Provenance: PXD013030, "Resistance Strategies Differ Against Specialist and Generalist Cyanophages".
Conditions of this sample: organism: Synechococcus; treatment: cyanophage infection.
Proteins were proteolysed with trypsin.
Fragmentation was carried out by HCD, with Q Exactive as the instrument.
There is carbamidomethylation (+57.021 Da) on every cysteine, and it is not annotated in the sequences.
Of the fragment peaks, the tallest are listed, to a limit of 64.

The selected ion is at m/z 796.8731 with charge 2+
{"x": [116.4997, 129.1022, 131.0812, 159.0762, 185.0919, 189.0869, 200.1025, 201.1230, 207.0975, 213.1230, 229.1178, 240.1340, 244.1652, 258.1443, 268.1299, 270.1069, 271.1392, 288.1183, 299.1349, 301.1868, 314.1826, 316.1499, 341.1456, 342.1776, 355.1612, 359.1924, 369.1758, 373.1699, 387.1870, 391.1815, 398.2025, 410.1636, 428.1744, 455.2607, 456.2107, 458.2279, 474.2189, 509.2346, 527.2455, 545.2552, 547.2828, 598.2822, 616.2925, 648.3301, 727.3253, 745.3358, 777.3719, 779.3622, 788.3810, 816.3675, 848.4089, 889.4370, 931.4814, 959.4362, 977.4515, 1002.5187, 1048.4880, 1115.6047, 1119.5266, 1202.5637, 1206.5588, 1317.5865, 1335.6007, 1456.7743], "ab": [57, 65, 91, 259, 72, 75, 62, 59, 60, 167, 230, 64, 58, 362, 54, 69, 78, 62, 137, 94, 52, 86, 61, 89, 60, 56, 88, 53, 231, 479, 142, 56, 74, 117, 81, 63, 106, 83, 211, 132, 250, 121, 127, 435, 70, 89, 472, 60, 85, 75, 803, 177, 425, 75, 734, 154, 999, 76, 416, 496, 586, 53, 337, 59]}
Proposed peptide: SAVESAAEAETRPSTS [0.99]
Modifications: none
Precursor mass error: -0.6 ppm
Bonds covered: 12 of 15
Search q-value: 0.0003
Peptide ends: one end was not made by the enzyme
Annotated peaks:
y2: 207.0975
y4: 391.1815
y5: 547.2828
y6: 648.3301
y7: 777.3719
y8: 848.4089
y9: 977.4515
y10: 1048.4880
y11: 1119.5266
y12: 1206.5588
y13: 1335.6007
b2: 159.0762
b3: 258.1443
b4: 387.1870
b5: 474.2189
b6: 545.2552
b7: 616.2925
b8: 745.3358
b9: 816.3675
b12: 1202.5637
y2-H2O: 189.0869
y4-H2O: 373.1699
y9-H2O: 959.4362
y13-H2O: 1317.5865
b3-H2O: 240.1340
b4-H2O: 369.1758
b5-H2O: 456.2107
b6-H2O: 527.2455
b7-H2O: 598.2822
b8-H2O: 727.3253
a2: 131.0812
a4: 359.1924
a9: 788.3810
internal PS: 185.0919
internal VE-CO: 201.1230
internal VE: 229.1178
internal ESA-H2O: 270.1069
internal ESA: 288.1183
internal VES: 316.1499